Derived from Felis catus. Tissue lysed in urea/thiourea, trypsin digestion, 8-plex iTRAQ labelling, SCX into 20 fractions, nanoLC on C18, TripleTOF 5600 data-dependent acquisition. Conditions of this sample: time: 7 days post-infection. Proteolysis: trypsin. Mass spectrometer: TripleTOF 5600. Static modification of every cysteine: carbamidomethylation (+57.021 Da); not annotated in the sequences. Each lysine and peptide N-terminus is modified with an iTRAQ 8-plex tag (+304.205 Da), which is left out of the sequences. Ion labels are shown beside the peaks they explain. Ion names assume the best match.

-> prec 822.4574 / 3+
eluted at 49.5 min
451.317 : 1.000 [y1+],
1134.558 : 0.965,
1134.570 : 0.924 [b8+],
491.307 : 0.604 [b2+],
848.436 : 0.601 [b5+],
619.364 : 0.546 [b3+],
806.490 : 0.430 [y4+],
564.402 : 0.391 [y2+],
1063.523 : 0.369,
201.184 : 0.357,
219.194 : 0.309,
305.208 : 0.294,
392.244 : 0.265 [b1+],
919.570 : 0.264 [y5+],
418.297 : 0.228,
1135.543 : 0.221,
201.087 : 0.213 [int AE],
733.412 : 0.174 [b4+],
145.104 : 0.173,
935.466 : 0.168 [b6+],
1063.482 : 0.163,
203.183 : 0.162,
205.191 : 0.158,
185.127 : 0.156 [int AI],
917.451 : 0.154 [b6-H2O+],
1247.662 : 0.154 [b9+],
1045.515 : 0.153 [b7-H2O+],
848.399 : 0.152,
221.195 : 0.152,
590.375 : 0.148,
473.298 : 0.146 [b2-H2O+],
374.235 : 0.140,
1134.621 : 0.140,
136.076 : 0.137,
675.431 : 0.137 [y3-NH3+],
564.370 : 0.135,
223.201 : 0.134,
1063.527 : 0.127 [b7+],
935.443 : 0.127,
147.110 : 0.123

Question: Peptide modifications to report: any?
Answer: No, nothing to report.

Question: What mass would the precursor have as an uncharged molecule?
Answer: 2464.350 Da = 3 × (m/z − 1.00728).

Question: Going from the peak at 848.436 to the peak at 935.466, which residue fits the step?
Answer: The residue mass of serine (S) is 87.032, which matches the gap of 87.030.

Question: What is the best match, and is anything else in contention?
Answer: SVQNDSQAIAEVLNQLK - firm, 99%

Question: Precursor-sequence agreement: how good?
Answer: We calculate m/z 822.4655, so the error is -9.9 ppm.